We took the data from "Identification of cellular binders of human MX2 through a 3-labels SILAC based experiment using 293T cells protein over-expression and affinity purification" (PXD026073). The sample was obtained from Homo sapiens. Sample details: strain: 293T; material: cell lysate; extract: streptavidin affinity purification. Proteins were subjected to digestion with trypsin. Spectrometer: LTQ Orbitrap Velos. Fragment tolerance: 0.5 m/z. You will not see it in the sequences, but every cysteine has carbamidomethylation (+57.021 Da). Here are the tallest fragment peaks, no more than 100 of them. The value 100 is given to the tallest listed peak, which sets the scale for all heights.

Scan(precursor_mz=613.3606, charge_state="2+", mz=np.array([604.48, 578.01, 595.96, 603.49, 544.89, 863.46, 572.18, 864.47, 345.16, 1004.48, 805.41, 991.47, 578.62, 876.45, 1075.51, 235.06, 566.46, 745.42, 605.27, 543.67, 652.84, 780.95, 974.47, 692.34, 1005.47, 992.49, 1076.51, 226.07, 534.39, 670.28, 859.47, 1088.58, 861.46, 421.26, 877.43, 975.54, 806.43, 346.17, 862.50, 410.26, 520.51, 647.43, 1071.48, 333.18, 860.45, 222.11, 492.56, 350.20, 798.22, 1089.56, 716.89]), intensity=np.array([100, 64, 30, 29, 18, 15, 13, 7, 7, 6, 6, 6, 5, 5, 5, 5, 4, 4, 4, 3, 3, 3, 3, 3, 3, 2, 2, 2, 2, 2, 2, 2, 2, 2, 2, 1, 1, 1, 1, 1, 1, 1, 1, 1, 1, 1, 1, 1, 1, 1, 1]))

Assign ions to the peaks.
604.48 -> prec-H2O++, 578.01 -> y10++, 1004.48 -> b9, 805.41 -> b7, 876.45 -> b8, 1075.51 -> b10, 692.34 -> b6, 1005.47 -> b9 isotope, 1076.51 -> b10 isotope, 421.26 -> y4, 877.43 -> b8 isotope, 806.43 -> b7 isotope, 222.11 -> y2, 350.20 -> y3

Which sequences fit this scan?
ASR(+6)EEILAQAK(+4)
Confidence: very high, 99%

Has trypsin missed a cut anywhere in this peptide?
No, none.

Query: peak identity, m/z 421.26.
m/z 421.26 is identified as y4, representing the last 4 residues (AQAK), charge 1+.

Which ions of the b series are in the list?
b6, b7, b8, b9 and b10.

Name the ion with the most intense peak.
The peak at m/z 604.48 belongs to prec-H2O++, i.e. the whole peptide after loss of water.